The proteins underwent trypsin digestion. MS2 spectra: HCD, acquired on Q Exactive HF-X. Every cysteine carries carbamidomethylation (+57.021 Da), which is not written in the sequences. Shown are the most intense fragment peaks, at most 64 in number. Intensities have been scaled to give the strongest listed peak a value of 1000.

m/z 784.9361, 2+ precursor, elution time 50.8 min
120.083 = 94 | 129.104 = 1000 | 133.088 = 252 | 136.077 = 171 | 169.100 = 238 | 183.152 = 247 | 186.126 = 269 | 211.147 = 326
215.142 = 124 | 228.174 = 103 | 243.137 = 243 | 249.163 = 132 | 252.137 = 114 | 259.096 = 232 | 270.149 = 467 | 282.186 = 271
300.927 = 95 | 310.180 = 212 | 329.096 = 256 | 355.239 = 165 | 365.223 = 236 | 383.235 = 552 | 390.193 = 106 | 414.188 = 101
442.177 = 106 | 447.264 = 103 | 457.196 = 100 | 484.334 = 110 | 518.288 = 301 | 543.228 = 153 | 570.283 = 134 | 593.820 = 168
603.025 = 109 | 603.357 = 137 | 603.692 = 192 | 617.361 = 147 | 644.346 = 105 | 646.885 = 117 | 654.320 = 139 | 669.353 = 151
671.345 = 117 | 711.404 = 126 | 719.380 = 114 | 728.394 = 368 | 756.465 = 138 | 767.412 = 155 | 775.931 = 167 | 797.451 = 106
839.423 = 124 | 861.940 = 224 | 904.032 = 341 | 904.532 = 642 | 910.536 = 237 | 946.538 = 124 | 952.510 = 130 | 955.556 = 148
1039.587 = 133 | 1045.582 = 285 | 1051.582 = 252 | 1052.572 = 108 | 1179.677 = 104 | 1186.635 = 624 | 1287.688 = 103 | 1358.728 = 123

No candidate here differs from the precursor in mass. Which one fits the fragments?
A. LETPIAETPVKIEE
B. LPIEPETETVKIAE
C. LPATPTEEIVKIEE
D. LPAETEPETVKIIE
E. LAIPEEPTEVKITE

Answer C: LPATPTEEIVKIEE. Count the b and y ions that match: 10 for A, 4 for B, 18 for C, 7 for D and 2 for E.

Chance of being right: 0.99
Annotation: 1186.635 y10, 383.235 b4, 270.149 int(PAT), 728.394 y13++, 211.147 b2, 518.288 y4, 282.186 b3, 1051.582 b10, 183.152 a2, 365.223 b4-H2O, 259.096 y2-H2O, 593.820 y10++, 775.931 precursor-H2O++, 355.239 a4, 669.353 int(PTEEIV), 617.361 y5, 570.283 int(PTEEI), 952.510 b9, 711.404 b13++, 839.423 b8, 1358.728 y12, 646.885 b12++, 671.345 y12-NH3++, 252.137 int(PAT-H2O), 719.380 y13-H2O++, 390.193 y3, 644.346 y11++, 1179.677 b11, 1287.688 y11, 457.196 int(PTEE)